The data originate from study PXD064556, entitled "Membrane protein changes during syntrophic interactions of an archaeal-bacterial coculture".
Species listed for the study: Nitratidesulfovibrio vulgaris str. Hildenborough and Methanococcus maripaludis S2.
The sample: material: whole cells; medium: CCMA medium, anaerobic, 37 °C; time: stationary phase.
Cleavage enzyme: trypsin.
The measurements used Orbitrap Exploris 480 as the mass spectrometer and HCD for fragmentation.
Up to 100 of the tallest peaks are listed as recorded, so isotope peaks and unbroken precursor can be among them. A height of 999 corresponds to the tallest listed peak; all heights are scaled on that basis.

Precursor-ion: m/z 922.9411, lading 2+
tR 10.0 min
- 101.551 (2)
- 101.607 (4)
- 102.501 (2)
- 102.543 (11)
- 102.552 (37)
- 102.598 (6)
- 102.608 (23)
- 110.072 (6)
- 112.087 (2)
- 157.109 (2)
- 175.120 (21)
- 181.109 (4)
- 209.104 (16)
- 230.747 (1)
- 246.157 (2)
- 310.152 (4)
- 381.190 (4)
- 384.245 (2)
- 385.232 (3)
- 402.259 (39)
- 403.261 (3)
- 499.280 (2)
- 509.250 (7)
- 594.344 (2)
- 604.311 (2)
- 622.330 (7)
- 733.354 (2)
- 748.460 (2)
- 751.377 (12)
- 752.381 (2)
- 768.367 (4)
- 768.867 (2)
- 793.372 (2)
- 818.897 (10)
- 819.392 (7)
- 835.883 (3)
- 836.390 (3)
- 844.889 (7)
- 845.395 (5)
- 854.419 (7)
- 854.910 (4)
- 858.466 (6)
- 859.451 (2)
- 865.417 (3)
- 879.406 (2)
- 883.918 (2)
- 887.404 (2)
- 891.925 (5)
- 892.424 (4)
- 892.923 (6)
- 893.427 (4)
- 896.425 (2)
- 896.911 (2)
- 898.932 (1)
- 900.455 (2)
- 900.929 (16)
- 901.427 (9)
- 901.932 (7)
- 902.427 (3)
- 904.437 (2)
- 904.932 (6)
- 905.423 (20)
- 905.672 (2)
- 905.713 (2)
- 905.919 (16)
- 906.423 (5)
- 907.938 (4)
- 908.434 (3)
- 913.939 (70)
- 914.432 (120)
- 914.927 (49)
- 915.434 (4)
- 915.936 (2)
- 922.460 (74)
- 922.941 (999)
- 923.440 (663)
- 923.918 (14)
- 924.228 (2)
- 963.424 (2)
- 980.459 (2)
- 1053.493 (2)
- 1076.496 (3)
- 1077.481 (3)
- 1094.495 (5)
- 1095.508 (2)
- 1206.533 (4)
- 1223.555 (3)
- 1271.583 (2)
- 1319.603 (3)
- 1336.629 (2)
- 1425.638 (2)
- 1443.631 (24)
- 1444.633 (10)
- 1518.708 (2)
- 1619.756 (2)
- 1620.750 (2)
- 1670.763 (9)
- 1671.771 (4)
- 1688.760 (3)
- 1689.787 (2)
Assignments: immonium H (110.072), immonium R-NH3 (112.087), y1-H2O (157.109), y1 (175.120), a2 (181.109), b2 (209.104), b3 (310.152), b4 (381.190), y3-H2O (384.245), y3-NH3 (385.232), y3 (402.259), y3 isotope (403.261), y4-H2O (499.280), b5 (509.250), b6-H2O (604.311), b6 (622.330), b7-H2O (733.354), b7 (751.377), b7 isotope (752.381), y14 2+ (768.367), y14 2+ isotope (768.867), y15 2+ (818.897), y15 2+ isotope (819.392), b16 2+ (835.883), b16 2+ isotope (836.390), y16 2+ (854.419), b8 (865.417), y8 (879.406), prec-H2O 2+ (913.939), prec-NH3 2+ (914.432), prec-NH3 2+ isotope (914.927), prec-NH3 2+ 2nd isotope (915.434), prec-NH3 2+ 3rd isotope (915.936), prec 2+ (922.941), prec 2+ isotope (923.440), y9-NH3 (963.424), y9 (980.459), b10 (1053.493), y10-H2O (1076.496), y10-NH3 (1077.481), y10 (1094.495), y11-NH3 (1206.533), y11 (1223.555), b12 (1271.583), y12-NH3 (1319.603), y12 (1336.629), b14-H2O (1425.638), b14 (1443.631), b14 isotope (1444.633), y14-NH3 (1518.708), y15-NH3 (1619.756), y15-NH3 isotope (1620.750), b16 (1670.763), b16 isotope (1671.771), y16-H2O (1689.787)
ID: HATAQLENTSSMGDARR [99%]
Mods: none; Explained intensity: 87%; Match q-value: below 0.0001; Taxon: Nitratidesulfovibrio vulgaris; Residues the ladder does not order: S11-M12, G13-D14, A15-R16